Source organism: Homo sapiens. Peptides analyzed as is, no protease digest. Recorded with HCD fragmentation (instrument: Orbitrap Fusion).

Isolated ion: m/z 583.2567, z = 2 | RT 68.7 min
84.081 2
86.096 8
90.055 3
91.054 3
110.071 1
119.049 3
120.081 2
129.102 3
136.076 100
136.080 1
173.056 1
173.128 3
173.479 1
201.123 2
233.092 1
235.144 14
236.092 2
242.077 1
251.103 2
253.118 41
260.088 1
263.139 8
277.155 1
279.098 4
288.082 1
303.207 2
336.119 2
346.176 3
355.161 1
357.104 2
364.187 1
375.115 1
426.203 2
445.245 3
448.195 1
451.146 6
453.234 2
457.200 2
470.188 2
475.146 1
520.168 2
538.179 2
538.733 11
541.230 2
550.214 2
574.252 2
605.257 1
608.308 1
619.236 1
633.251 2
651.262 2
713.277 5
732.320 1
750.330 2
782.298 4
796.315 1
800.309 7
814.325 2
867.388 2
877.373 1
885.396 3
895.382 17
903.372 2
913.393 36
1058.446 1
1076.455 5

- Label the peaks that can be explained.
  90.06 y1; 253.12 y2; 453.23 y4; 903.37 y8; 263.14 b2; 426.20 b3; 541.23 b4; 713.28 b6; 800.31 b7; 913.39 b8; 1076.46 b9; 782.30 b7-H2O; 895.38 b8-H2O; 1058.45 b9-H2O; 235.14 a2; 885.40 a8; 574.25 precursor-H2O++; 173.06 int(DG); 173.13 int(SI-CO); 201.12 int(SI); 242.08 int(GDS-H2O); 251.10 int(YD-CO); 260.09 int(GDS); 277.16 int(IY); 279.10 int(YD); 288.08 int(DGD); 336.12 int(YDG); 346.18 int(SIY-H2O); 364.19 int(SIY); 375.12 int(DGDS); 451.15 int(YDGD); 86.10 imm L/I; 136.08 imm Y

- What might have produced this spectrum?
  #1 YVYDGDSIYA: very strong

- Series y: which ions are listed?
  y1, y2, y4 and y8.

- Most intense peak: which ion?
  m/z: 136.076 | Ion: imm Y | Description: the immonium ion of tyrosine

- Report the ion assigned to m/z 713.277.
  m/z: 713.277 | Ion: b6 | Description: the first 6 residues (YVYDGD), charge 1+